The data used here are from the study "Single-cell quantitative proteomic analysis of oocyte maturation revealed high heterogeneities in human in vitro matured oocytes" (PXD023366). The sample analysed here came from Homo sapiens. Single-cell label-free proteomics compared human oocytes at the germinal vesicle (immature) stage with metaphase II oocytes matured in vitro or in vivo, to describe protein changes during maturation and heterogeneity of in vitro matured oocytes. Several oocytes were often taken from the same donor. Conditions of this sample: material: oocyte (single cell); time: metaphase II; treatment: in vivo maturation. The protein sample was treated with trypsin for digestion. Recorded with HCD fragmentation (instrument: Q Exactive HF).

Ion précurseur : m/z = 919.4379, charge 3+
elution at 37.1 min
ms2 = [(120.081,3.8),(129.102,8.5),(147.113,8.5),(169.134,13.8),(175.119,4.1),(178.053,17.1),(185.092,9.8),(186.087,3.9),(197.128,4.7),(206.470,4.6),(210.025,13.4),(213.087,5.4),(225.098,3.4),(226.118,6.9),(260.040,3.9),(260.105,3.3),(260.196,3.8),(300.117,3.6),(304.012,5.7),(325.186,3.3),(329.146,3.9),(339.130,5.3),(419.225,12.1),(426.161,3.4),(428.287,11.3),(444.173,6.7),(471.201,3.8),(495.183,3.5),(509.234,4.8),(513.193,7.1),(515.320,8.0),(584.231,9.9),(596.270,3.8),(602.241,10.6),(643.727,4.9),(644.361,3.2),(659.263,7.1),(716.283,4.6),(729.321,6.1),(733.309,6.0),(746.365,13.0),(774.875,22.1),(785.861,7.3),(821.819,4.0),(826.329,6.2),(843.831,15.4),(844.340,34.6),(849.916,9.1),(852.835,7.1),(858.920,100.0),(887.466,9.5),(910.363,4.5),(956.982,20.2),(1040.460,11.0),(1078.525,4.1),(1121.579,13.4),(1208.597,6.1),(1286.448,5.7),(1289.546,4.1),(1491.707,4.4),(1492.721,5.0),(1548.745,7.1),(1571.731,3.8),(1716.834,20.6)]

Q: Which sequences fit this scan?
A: DPSGSSAGGQPVPAGPGESPHGWESPALK - 99%

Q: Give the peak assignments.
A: 147.113 y1 +K, 260.196 y2 +L, 428.287 y4 +PA, 515.320 y5 +S, 644.361 y6 +E, 887.466 y8 +GW, 1121.579 y10 +PH, 1208.597 y11 +S, 746.365 y14 2+ +PGE, 1548.745 y15 +G, 774.875 y15 2+, 1716.834 y17 +PA, 858.920 y17 2+, 956.982 y19 2+ +PV, 213.087 b2 +DP, 300.117 b3 +S, 444.173 b5 +GS, 602.241 b7 +SA, 659.263 b8 +G, 716.283 b9 +G, 844.340 b10 +Q, 1040.460 b12 +PV, 129.102 y1-H2O, 849.916 y17-H2O 2+, 339.130 b4-H2O, 426.161 b5-H2O, 513.193 b6-H2O, 584.231 b7-H2O, 826.329 b10-H2O, 185.092 a2, 169.134 internal PV-CO, 186.087 internal GQ, 197.128 internal PV, 226.118 internal QP, 325.186 internal QPV, 329.146 internal PSGS, 509.234 internal PAGPGE

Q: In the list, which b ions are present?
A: b2, b3, b5, b7, b8, b9, b10 and b12.